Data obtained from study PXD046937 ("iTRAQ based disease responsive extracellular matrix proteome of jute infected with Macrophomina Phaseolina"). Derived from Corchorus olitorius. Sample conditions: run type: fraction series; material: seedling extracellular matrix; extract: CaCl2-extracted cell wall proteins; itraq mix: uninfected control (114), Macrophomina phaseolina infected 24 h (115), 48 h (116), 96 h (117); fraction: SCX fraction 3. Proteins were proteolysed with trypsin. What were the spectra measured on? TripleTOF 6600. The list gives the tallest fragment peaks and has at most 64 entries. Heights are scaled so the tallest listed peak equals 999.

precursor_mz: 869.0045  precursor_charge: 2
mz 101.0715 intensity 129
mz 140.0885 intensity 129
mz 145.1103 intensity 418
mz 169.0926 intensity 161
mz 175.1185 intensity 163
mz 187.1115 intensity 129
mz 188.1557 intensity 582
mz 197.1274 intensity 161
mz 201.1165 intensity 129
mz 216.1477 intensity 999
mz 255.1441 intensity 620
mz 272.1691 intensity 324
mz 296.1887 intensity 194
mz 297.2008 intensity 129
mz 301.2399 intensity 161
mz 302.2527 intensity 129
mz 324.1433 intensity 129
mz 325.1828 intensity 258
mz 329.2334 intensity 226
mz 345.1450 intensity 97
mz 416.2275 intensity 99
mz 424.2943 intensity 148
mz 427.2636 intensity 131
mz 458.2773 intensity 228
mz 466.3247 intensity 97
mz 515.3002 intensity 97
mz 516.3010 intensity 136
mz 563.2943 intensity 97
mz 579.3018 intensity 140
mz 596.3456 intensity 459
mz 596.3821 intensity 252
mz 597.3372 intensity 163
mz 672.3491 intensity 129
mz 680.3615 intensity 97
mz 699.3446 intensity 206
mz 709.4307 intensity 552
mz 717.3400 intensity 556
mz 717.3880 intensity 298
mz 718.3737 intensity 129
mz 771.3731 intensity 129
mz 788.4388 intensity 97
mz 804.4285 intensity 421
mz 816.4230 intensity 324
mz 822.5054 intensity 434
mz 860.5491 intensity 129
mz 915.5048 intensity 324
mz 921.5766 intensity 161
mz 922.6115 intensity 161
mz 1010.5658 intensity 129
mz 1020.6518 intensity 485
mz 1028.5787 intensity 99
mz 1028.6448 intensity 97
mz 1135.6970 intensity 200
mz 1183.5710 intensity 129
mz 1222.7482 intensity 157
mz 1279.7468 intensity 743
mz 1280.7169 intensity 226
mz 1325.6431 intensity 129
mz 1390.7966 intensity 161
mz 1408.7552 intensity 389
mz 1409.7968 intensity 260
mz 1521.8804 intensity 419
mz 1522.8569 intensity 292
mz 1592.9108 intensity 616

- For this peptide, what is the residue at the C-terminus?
  It is arginine (R).

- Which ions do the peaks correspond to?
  {"175.1185": "y1", "272.1691": "y2", "596.3456": "y6", "709.4307": "y7", "822.5054": "y8", "921.5766": "y9", "1020.6518": "y10", "1135.6970": "y11", "1279.7468": "y13", "1408.7552": "y14", "1521.8804": "y15", "216.1477": "b1", "329.2334": "b2", "458.2773": "b3", "515.3002": "b4", "717.3400": "b6", "816.4230": "b7", "915.5048": "b8", "1028.5787": "b9", "255.1441": "y2-NH3", "1390.7966": "y14-H2O", "699.3446": "b6-H2O", "1010.5658": "b9-H2O", "301.2399": "a2", "197.1274": "int(VP)", "145.1103": "intact tag"}

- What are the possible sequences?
  * [iTRAQ4plex]-ALEGSDVVIIPAGVPR | confident, 99%